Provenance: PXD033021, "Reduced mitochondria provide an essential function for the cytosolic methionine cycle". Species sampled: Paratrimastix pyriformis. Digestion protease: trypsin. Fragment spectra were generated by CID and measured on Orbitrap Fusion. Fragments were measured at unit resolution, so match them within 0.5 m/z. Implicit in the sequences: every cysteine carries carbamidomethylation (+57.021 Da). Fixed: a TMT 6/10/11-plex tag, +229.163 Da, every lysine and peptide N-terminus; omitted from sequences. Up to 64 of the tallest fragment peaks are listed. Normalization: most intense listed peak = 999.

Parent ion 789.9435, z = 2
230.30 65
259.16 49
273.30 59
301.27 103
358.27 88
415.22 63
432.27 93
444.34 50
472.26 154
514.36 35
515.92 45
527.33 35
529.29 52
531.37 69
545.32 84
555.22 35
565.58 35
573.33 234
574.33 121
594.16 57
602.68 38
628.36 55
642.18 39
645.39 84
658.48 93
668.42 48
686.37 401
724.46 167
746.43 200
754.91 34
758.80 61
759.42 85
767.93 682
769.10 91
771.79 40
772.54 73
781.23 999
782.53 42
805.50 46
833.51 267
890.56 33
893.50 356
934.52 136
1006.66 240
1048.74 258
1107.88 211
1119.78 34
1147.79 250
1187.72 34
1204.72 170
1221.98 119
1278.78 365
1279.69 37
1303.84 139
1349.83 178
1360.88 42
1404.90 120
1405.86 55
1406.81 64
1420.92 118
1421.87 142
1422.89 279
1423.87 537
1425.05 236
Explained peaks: 259.16 [y2-NH3]; 273.30 [a1]; 301.27 [b1]; 358.27 [b2]; 415.22 [y4-NH3]; 432.27 [y4]; 444.34 [a3]; 472.26 [b3]; 514.36 [y5-NH3]; 531.37 [y5]; 545.32 [a4]; 555.22 [b4-H2O]; 573.33 [b4]; 628.36 [y6-NH3]; 645.39 [y6]; 658.48 [a5]; 668.42 [b5-H2O]; 686.37 [b5]; 746.43 [y7]; 781.23 [precursor-H2O++]; 805.50 [a6]; 833.51 [b6]; 893.50 [y8]; 934.52 [b7]; 1006.66 [y9]; 1048.74 [b8]; 1107.88 [y10]; 1119.78 [a9]; 1147.79 [b9]; 1187.72 [b10-NH3]; 1204.72 [b10]; 1278.78 [y12]; 1279.69 [y12 13C]; 1303.84 [b11]; 1404.90 [b12]; 1405.86 [b12 13C]
Possible sequences:
- AGNTLFTNVGVTR, probability 99%
PTMs: only the fixed ones
Chemical formula: C66[13C]4H116N19[15N]O21
Theoretical neutral mass: 1577.8728 Da
Error: -0.3 ppm
Intensity explained: 62%
Backbone bonds with an ion: 12 of 12
Protein match: phosphoenolpyruvate carboxykinase (GTP) (PAPYR_1883, A0ABQ8UUK3)
Protein's organism: Paratrimastix pyriformis
Residues the ladder does not order: none